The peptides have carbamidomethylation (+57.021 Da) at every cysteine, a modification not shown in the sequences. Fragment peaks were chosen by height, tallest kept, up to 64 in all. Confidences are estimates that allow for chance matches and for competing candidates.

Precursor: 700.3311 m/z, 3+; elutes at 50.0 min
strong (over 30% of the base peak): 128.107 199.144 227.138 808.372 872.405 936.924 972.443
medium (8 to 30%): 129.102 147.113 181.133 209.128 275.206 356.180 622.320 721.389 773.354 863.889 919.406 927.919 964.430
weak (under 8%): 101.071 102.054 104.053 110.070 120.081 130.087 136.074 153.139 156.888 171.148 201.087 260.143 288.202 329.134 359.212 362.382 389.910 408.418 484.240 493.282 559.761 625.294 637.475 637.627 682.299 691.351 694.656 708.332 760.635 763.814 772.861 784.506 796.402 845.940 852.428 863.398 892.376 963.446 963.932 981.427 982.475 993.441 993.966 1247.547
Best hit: [Acetyl]-LAEQAERYDEMVESMKK
Match confidence: 0.99
Lower-ranked matches: -
Modified residues: acetylation on the N-terminus
Chemical formula: C88H143N23O32S2
Calculated monoisotopic mass: 2097.9711 Da
Intensity explained: 82%
Bonds covered: 13 of 16
Protein match: 14-3-3 protein epsilon (YWHAE, P62258)
Observed mass: 2097.971 Da
Order not shown by the fragments: R7-D9, S14-M15
Ions assigned: Imm-Q at 101.071, Imm-E at 102.054, Imm-M at 104.053, a1 at 128.107, y1-H2O at 129.102, y1-NH3 at 130.087, Imm-Y at 136.074, y1 at 147.113, a2 at 199.144, AE internal at 201.087, b2-H2O at 209.128, b2 at 227.138, MK internal at 260.143, y2 at 275.206, b3 at 356.180, b4 at 484.240, y4 at 493.282, b9^2+ at 559.761, y5 at 622.320, parent-NH3^3+ at 694.656, y11^2+ at 708.332, y6 at 721.389, y12^2+ at 772.861, y13^2+ at 808.372, y7 at 852.428, y14-H2O^2+ at 863.398, y14-NH3^2+ at 863.889, y14^2+ at 872.405, y15-H2O^2+ at 927.919, y15^2+ at 936.924, y16-NH3^2+ at 963.932, y16-NH3^2+ M+1 at 964.430, y16^2+ at 972.443, b10 at 1247.547

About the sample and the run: Biological source: Homo sapiens. Proteins were cut into peptides with trypsin. Ion dissociation was performed by HCD.